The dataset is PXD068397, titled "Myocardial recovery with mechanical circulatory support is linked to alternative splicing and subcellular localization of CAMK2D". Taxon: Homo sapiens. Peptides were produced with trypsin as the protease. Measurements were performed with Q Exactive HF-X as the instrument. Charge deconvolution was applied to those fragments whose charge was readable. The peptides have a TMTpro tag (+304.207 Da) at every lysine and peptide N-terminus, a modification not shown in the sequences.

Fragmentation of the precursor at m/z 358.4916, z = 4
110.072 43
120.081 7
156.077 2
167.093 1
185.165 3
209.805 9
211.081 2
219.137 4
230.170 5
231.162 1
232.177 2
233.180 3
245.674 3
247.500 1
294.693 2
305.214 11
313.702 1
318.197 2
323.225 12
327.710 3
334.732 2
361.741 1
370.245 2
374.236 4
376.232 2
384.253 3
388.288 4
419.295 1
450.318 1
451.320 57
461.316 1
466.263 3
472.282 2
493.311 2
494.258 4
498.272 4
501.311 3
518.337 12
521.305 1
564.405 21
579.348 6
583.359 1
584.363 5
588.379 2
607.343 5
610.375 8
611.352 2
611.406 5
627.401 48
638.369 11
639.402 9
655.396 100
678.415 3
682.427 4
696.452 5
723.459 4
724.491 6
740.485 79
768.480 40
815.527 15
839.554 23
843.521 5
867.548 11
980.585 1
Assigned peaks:
y1 +K 451.320
y2 +I 564.405
y5+++ +HLV 305.214
b1 +R 461.316
b1++ 231.162
b2 +G 518.337
b3 +H 655.396
b3+++ 219.137
b4 +L 768.480
b5 +V 867.548
b2-NH3 501.311
b3-NH3 638.369
b4-NH3++ 376.232
a3 627.401
a4 740.485
a5 839.554
imm. H 110.072
Putative IDs:
1. RGHLVIK, 0.60
2. RGHLVLK, 0.35
Measured neutral mass: 1429.937 Da